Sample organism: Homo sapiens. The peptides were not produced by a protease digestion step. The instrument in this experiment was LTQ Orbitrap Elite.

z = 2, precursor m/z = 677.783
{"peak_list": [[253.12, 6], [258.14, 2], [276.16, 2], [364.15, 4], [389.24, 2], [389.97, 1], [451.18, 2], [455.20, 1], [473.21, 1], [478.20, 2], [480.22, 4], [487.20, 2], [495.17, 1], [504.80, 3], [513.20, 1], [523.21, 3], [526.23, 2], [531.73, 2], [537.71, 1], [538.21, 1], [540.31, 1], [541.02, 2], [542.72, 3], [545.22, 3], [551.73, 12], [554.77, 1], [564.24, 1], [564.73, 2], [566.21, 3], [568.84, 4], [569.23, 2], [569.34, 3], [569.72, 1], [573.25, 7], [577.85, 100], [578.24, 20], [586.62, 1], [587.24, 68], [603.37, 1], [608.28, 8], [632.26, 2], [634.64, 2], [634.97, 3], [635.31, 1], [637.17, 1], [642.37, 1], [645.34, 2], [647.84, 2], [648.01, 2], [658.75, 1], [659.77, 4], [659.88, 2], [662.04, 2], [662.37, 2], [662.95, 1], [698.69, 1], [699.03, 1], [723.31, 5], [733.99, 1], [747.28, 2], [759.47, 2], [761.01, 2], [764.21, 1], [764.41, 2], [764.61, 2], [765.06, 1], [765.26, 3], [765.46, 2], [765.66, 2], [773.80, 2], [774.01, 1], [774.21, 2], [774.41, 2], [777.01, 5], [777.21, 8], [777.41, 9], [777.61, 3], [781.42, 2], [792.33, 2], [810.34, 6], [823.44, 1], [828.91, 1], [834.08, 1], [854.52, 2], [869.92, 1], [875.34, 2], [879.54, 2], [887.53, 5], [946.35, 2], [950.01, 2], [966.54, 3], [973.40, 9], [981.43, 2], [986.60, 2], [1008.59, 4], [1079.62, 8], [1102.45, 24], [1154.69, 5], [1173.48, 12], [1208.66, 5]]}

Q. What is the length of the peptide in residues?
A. The peptide is 12 residues long.

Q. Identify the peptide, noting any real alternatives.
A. GHGEVQDSYEAY
Assignment confidence: 99%

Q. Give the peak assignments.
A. {"253.12": "y2", "364.15": "y3-H2O", "451.18": "SYEA internal", "478.20": "b9-H2O^2", "480.22": "b5", "487.20": "b9^2", "495.17": "DSYE internal", "542.72": "b10-H2O^2", "545.22": "y4", "551.73": "b10^2", "578.24": "b11-H2O^2", "587.24": "b11^2", "608.28": "b6", "632.26": "y5", "723.31": "b7", "747.28": "y6", "792.33": "b8-H2O", "810.34": "b8", "875.34": "y7", "973.40": "b9", "1102.45": "b10", "1173.48": "b11"}

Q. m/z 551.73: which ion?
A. Identity of m/z 551.73: b10^2 - the first 10 residues (GHGEVQDSYE), charge 2+.

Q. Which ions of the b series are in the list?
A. b5, b6, b7, b8, b9, b10 and b11.

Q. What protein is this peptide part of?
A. KH domain-containing, RNA-binding, signal transduction-associated protein 1 (KHDRBS1, Q07666), residues 400 to 411.

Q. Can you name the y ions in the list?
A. y2, y4, y5, y6 and y7.